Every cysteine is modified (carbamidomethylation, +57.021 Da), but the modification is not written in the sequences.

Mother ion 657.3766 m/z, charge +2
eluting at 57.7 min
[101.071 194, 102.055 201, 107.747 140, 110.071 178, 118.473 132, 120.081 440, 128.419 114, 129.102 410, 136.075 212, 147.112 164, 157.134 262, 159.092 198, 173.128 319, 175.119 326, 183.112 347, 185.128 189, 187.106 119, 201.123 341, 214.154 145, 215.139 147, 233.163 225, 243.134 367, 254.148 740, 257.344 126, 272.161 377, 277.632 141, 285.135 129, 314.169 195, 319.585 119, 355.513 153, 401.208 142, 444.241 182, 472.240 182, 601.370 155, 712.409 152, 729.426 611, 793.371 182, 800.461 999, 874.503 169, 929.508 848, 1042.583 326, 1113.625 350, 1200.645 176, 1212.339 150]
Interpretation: ISALEAAGVVVER
Assignment confidence: 99%
Modifications: none
Elemental formula: C57H100N16O19
Precursor mass error: +2.7 ppm
Bond coverage: 8 of 12
Taxon: Aspergillus brasiliensis
Fragment matches: 102.06 = imm. E, 157.13 = AL-CO internal, 173.13 = a2, 175.12 = y1, 183.11 = b2-H2O, 185.13 = AL internal, 201.12 = b2, 215.14 = LE-CO internal, 243.13 = LE internal, 254.15 = b3-H2O, 272.16 = b3, 314.17 = ALE internal, 601.37 = y5, 729.43 = y7, 800.46 = y8, 929.51 = y9, 1042.58 = y10, 1113.63 = y11, 1200.65 = y12

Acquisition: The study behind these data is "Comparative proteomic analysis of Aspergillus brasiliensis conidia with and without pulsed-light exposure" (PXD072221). The sample was prepared from Aspergillus brasiliensis CBS 101740. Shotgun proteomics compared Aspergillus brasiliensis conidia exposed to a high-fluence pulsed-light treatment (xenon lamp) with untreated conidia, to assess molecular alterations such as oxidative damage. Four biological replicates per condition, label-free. Sample details: strain: CBS 101740; material: conidia; treatment: pulsed light; dose: 1.24 J/cm2. Digestion: trypsin. Instrument used: Q Exactive HF.